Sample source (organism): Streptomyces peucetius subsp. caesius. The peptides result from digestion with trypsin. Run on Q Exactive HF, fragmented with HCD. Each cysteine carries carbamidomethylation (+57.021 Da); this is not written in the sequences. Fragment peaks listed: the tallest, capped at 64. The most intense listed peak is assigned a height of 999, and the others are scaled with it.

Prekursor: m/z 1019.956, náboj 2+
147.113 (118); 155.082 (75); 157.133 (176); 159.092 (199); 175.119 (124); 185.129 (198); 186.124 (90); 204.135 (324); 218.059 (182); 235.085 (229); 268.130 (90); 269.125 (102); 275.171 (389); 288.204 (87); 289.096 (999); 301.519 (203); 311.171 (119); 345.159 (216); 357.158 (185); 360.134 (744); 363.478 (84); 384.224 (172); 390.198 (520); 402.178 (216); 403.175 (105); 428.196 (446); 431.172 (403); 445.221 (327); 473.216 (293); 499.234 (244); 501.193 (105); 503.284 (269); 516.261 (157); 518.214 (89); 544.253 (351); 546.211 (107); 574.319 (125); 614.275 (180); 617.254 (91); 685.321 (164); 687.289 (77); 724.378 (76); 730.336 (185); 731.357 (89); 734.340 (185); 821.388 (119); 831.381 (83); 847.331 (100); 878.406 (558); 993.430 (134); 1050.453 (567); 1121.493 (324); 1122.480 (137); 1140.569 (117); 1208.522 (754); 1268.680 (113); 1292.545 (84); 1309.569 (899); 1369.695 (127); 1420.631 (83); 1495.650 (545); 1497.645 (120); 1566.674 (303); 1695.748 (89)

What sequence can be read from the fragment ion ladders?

Precursor m/z 1019.956 at 2+ works out to 2037.897 Da neutral mass.

y series, read from the C-terminus, starting from water plus a proton (19.018):
y1 147.113: +128.095 = K
y2 204.135: +57.022 = G
y3 275.171: +71.036 = A
y4 390.198: +115.027 = D
y5 503.284: +113.086 = L/I
y6 574.319: +71.035 = A
y7 734.340: +160.021 = C(+57.02)
y8 821.388: +87.048 = S
y9 878.406: +57.018 = G
y10 993.430: +115.024 = D
y11 1050.453: +57.023 = G
y12 1121.493: +71.040 = A
y13 1208.522: +87.029 = S
y14 1309.569: +101.047 = T
y15 1495.650: +186.081 = W
y16 1566.674: +71.024 = A
Last y ion to MH+: 472.23 = a gap (residues unknown)

b ions read from the N-terminal end; the starting point is a proton (1.007):
b2 185.129: +184.122 = a gap (could be A + L/I, in either order)
b3 345.159: +160.030 = C(+57.02)
b4 402.178: +57.019 = G
b5 473.216: +71.038 = A
b6 544.253: +71.037 = A
b7 730.336: +186.083 = W
b8 831.381: +101.045 = T

Reading, N- to C-terminus: [184.122 Da]CGAAWTSAGDGSCALDAGK (unresolved stretches are given as masses). I and L are not distinguished.

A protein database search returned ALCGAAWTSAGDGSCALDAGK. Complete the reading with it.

- AL: calculated 184.121, observed 184.122
Peptide mass: 2037.888 Da (calculated).

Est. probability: 0.99
Peak assignments: y1 = 147.11 | y2 = 204.14 | y3 = 275.17 | y4 = 390.20 | y5 = 503.28 | y6 = 574.32 | y7 = 734.34 | y8 = 821.39 | y9 = 878.41 | y10 = 993.43 | y11 = 1050.45 | y12 = 1121.49 | y13 = 1208.52 | y14 = 1309.57 | y15 = 1495.65 | y16 = 1566.67 | b2 = 185.13 | b3 = 345.16 | b4 = 402.18 | b5 = 473.22 | b6 = 544.25 | b7 = 730.34 | b8 = 831.38 | y2-H2O = 186.12 | y14-NH3 = 1292.55 | a2 = 157.13 | a5 = 445.22 | a6 = 516.26 | CG internal = 218.06 | CGA internal = 289.10 | CGAA internal = 360.13 | imm W = 159.09